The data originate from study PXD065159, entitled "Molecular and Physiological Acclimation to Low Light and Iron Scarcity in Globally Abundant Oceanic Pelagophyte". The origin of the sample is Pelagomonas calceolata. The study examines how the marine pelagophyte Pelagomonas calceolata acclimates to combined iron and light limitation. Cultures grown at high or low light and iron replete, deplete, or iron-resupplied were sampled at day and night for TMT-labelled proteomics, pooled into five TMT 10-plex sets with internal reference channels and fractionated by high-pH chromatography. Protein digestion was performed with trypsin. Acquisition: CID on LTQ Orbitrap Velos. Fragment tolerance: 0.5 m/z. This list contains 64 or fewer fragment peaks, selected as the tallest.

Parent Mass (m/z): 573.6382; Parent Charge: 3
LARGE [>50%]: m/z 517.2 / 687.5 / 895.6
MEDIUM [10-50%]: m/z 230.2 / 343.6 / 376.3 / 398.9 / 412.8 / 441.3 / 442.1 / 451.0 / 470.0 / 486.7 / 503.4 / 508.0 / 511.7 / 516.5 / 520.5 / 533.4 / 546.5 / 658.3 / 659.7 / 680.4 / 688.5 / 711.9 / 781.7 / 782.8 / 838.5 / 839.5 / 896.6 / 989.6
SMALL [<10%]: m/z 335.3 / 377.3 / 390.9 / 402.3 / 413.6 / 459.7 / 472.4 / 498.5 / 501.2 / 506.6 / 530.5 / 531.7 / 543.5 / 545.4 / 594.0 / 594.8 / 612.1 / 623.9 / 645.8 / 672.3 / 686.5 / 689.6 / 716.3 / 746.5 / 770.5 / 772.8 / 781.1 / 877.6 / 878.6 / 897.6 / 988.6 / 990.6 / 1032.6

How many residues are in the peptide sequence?
Number of residues: 13.

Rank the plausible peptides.
[TMT6plex]-LC[Carbamidomethyl]AIHGGTFMLNR
Chance of being right: 99%

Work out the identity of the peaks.
y3 402.3
y4 533.4
y5 680.4
y7 838.5
y8 895.6
y9 1032.6
y9++ 517.2
b2 503.4
b4 687.5
b5++ 412.8
b6++ 441.3
b7++ 470.0
b8++ 520.5
b9++ 594.0
b10++ 659.7
y8-H2O 877.6
y8-NH3 878.6
y9-H2O++ 508.0
a3 546.5
b4 isotope 688.5
y7 isotope 839.5
y8 isotope 896.6

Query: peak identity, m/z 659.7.
What appears at m/z 659.7 is b10++, namely the first 10 residues (LCAIHGGTFM), charge 2+.

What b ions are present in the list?
b2, b4, b5, b6, b7, b8, b9 and b10.

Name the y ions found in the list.
y3, y4, y5, y7, y8 and y9.